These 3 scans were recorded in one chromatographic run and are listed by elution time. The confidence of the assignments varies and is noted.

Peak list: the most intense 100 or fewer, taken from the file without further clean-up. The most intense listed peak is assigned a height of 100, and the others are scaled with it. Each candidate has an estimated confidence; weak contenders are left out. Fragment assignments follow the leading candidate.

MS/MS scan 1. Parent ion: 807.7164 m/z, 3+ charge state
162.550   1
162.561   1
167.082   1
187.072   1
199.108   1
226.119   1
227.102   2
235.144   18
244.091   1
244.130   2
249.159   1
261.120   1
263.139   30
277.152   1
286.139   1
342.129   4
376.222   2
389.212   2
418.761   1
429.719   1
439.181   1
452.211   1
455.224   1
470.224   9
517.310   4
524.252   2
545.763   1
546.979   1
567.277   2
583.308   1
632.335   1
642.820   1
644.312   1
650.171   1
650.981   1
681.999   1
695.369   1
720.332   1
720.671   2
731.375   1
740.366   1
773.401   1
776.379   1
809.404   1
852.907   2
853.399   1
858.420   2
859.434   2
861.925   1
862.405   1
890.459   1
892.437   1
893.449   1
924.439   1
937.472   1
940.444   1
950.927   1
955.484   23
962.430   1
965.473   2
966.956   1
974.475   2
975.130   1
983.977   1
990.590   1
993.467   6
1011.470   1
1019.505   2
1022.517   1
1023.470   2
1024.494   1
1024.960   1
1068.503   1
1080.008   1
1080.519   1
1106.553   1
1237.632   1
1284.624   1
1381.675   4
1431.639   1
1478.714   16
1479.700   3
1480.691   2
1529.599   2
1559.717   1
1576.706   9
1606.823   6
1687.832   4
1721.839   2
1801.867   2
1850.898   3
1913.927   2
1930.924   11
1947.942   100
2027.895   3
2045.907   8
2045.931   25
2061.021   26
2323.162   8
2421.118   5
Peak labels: y2 (261.120), y3 (389.212), y4 (517.310), y5 (632.335), y7 (858.420), y7(2+) (429.719), y8 (955.484), y13 (1576.706), y14(2+) (852.907), y17 (2045.931), y17(2+) (1023.470), y18(2+) (1080.008), b2 (263.139), b3 (376.222), y2-NH3 (244.091), y8-H2O (937.472), y9-H3PO4 (1024.494), y11-H3PO4 (1284.624), y11-H3PO4(2+) (642.820), y12-H3PO4 (1381.675), y13-H3PO4 (1478.714), y14-H3PO4 (1606.823), y15-H3PO4 (1721.839), y16-H3PO4 (1850.898), y17-H3PO4 (1947.942), y17-H2O (2027.895), y17-H3PO4(2+) (974.475), y18-H3PO4 (2061.021), b9-NH3 (1022.517), a2 (235.144), int(PE-CO) (199.108), int(PE) (227.102), int(DK) (244.130), int(YL-CO) (249.159), int(YL) (277.152), int(PED) (342.129), int(PPED) (439.181), int(PEDK) (470.224), int(PEDKP) (567.277), int(PPEDKK) (695.369), y18(2+) M+1 (1080.519)
Peptide call: VYLPEDKPPPYS[+79.9663]PPEDKKNQ
Certainty: very strong, 99%
Could also be: none
Theoretical neutral mass: 2420.1301 Da | Precursor mass error: -1.1 ppm | Intensity explained: 78% | Neutral mass: 2420.127 Da

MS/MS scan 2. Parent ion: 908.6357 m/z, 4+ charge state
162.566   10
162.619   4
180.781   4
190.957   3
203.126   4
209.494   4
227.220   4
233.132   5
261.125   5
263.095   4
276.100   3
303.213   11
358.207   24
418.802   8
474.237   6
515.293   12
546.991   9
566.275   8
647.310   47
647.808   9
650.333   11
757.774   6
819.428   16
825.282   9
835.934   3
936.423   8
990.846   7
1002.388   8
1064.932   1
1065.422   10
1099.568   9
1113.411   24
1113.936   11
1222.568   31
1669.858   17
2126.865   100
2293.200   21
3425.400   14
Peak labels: y2 (303.213), y4 (515.293), y19(2+) (1113.411), b2 (261.125), b5 (566.275), b8 (819.428), b9(2+) (474.237), b11 (1222.568), b12(2+) (647.310), a2 (233.132), b12(2+) M+1 (647.808)
Peptide call: M[+15.9949]LPHAPGVQM[+15.9949]QAIPEDAVQEDS[+79.9663]GDEEDDPDKR
Certainty: strong, 90%
Could also be: none
Theoretical neutral mass: 3630.5128 Da | Precursor mass error: +0.3 ppm | Intensity explained: 36% | Neutral mass: 3630.514 Da

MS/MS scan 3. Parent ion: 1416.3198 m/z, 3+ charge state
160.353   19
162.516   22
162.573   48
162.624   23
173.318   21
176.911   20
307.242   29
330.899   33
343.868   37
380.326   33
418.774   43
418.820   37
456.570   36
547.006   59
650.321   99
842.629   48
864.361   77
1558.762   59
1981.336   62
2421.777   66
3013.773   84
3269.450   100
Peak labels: none
Peptide call: unknown
Neutral mass: 4245.938 Da

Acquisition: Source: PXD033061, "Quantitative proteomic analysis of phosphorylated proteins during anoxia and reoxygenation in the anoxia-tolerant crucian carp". Derived from Carassius carassius. Brain tissue lysed, acetone-precipitated, reduced, alkylated and trypsin-digested; phosphopeptides enriched on TiO2; nano-LC C18 50 cm, 180 min gradient; Q Exactive data-dependent top-10 HCD, label-free quantitation. Recorded for this sample: material: brain; extract: phosphopeptides (TiO2 enrichment). The proteins underwent trypsin digestion. Instrument = Q Exactive.